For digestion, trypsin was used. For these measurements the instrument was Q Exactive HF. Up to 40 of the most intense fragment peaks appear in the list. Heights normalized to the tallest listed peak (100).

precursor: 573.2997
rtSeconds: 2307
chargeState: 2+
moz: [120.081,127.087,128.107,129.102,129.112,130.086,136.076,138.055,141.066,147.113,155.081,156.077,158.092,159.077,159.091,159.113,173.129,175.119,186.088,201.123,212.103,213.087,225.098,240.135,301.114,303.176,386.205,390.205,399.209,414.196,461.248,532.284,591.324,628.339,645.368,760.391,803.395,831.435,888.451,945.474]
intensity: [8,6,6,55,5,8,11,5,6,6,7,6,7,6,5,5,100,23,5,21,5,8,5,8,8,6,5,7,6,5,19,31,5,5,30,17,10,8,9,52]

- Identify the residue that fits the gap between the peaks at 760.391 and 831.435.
  Delta = 71.044; match: alanine (A) (residue mass 71.037).

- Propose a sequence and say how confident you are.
  SLGGADLAASAGR (99%)

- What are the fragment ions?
  175.119 y1
303.176 y3
390.205 y4
461.248 y5
532.284 y6
645.368 y7
760.391 y8
831.435 y9
888.451 y10
945.474 y11
201.123 b2
386.205 b5
158.092 y1-NH3
628.339 y7-NH3
240.135 b3-H2O
173.129 a2
141.066 internal AS-H2O
159.077 internal AS
186.088 internal GGA
301.114 internal GGAD
129.112 imm. R